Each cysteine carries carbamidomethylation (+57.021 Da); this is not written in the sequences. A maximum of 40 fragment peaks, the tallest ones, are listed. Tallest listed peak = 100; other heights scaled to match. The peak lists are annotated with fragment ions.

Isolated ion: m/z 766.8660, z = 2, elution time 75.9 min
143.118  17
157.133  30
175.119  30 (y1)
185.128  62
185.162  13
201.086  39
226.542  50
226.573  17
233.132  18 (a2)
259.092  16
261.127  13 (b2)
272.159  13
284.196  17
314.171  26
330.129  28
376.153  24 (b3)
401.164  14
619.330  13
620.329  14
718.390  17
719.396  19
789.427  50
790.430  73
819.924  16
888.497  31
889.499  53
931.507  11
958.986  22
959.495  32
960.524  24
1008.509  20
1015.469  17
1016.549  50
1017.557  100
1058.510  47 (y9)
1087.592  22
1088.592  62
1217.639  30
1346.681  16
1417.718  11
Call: M[Oxidation]IDVPDVCPFAPR
Estimated probability: 90%
Modified residues: oxidation on M1 | Matched intensity: 11% | Source protein: Oligopeptide/dipeptide ABC transporter, ATP-binding protein (Ferpe_1835, H9UEE3) | Position in protein: 282-294 | Protein's organism: Fervidobacterium pennivorans | Neutral mass: 1531.717 Da | Order not fixed by the main ion series: M1-I2, P5-P12
Likely also present: IAEEAGAVAVMALER/2 at m/z 765.40, with b2 = 185.128, b3 = 314.171, y6 = 718.390, y7 = 789.427, y8 = 888.497, y10 = 1016.549, y11 = 1087.592

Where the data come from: The sample originates from Fervidobacterium pennivorans DSM 9078. Proteins were extracted by bead-beating, briefly run into SDS-PAGE as a single band, alkylated and digested with trypsin. Peptides were analysed on an Orbitrap Exploris 480 in data-dependent mode and quantified by spectral counting. The sample: strain: DSM 9078; genome: CP003260. Digested with trypsin. Spectra were acquired on Orbitrap Exploris 480.